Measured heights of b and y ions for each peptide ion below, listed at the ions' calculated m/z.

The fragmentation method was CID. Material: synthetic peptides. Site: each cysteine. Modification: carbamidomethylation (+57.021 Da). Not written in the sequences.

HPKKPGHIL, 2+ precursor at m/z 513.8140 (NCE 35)
235.119 29 b2+
245.186 1 y2+
382.245 2 y3+
391.725 5 b7++
439.266 13 y4+
445.285 100 y8++
448.267 24 b8++
491.309 3 b4+
536.319 6 y5+
645.383 3 b6+
664.414 8 y6+
792.509 27 y7+
889.562 18 y8+

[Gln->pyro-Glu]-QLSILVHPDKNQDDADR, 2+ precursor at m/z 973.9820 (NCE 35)
312.155 3 b3+
361.183 17 y3+
425.239 28 b4+
436.255 2 b8++
476.210 13 y4+
481.220 2 y8++
493.769 2 b9++
538.324 39 b5+
557.816 6 b10++
587.260 12 y10++
591.237 6 y5+
637.392 14 b6+
655.790 16 y11++
678.867 8 b12++
705.324 14 y12++
719.295 9 y6+
736.381 4 b13++
761.866 12 y13++
774.451 30 b7+
793.894 4 b14++
818.408 7 y14++
829.413 10 b15++
833.338 18 y7+
861.924 11 y15++
871.504 12 b8+
886.926 17 b16++
918.466 9 y16++
961.433 28 y8+
986.531 14 b9+
1076.460 29 y9+
1114.625 7 b10+
1173.513 100 y10+
1228.668 3 b11+
1310.572 40 y11+
1356.727 1 b12+
1409.640 8 y12+
1471.754 16 b13+
1522.724 4 y13+
1586.781 12 b14+
1657.818 1 b15+
1772.845 16 b16+

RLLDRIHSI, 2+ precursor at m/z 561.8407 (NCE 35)
219.134 2 y2+
270.192 2 b2+
327.706 4 b5++
356.193 8 y3+
383.277 4 b3+
384.248 3 b6++
427.248 2 y7++
452.777 43 b7++
469.277 4 y4+
483.790 4 y8++
496.293 29 b8++
498.303 100 b4+
625.378 82 y5+
654.405 5 b5+
740.405 6 y6+
767.489 3 b6+
853.489 8 y7+
966.573 11 y8+
991.580 2 b8+

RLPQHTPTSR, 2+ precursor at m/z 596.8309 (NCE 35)
175.119 8 y1+
262.151 8 y2+
363.199 8 y3+
367.245 12 b3+
415.735 8 b7++
460.251 2 y4+
462.238 11 y8++
466.259 100 b8++
495.304 11 b4+
509.775 53 b9++
518.780 100 y9++
561.299 17 y5+
632.363 3 b5+
698.358 3 y6+
733.410 9 b6+
830.463 6 b7+
923.469 3 y8+
931.511 20 b8+
1018.543 39 b9+
1036.553 33 y9+

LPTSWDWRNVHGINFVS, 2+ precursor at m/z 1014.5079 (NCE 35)
696.844 6 b11++
700.330 12 b6+
725.355 13 b12++
773.394 19 y7+
781.897 25 b13++
815.400 1 y13++
838.918 26 b14++
858.916 5 y14++
872.462 2 y8+
909.440 6 y15++
912.452 53 b15++
957.966 5 y16++
961.987 100 b16++
986.505 3 y9+
1042.510 3 b8+
1142.607 4 y10+
1156.553 3 b9+
1255.622 18 b10+
1328.686 13 y11+
1392.681 23 b11+
1443.713 4 y12+
1449.702 2 b12+
1562.786 6 b13+
1629.792 3 y13+